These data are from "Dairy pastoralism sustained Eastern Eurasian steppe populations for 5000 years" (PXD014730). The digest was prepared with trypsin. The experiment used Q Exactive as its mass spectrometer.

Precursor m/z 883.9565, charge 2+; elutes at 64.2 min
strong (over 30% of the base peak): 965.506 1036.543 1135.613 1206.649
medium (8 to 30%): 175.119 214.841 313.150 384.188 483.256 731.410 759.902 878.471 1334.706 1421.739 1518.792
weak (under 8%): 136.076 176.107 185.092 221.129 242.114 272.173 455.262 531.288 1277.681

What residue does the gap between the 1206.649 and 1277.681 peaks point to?
The gap equals 71.032 and corresponds to alanine (A), which has a residue mass of 71.037.

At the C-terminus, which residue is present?
R (arginine).

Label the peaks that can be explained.
175.119: y1, 272.173: y2, 531.288: y5, 731.410: y7, 878.471: y8, 965.506: y9, 483.256: y9++, 1036.543: y10, 1135.613: y11, 1206.649: y12, 1277.681: y13, 1334.706: y14, 1421.739: y15, 1518.792: y16, 759.902: y16++, 221.129: a2, 185.092: int(PS), 242.114: int(PSG), 313.150: int(PSGA), 384.188: int(PSGAA)

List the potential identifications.
FTPSGAAVASFTVASTPR
Match confidence: high, 99%